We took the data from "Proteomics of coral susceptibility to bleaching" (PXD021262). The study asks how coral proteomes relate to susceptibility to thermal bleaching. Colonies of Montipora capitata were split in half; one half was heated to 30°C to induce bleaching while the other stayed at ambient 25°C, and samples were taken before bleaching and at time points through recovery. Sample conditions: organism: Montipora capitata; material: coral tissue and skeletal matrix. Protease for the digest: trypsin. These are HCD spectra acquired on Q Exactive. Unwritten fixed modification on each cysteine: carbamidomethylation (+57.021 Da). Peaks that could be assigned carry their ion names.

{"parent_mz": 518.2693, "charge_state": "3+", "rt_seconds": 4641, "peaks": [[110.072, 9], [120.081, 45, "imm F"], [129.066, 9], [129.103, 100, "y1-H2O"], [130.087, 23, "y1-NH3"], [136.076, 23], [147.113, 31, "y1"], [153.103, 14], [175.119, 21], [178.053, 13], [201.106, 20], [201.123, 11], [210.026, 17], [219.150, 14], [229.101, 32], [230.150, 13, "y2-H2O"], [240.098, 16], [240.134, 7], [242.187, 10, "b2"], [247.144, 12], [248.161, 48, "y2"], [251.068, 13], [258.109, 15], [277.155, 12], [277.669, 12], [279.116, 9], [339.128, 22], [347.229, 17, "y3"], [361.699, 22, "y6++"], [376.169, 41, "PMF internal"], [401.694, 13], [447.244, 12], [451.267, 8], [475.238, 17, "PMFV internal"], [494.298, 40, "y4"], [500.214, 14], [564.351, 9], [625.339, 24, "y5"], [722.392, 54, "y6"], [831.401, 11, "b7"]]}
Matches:
* LKEQM[Oxidation]ANPMFVTK, probability 99%
Mods: oxidation on M5
Formula: C68H113N17O20S2
Mass error: +4.6 ppm
Precursor neutral mass: 1551.786 Da
Order not shown by the fragments: L1-K2, E3-N7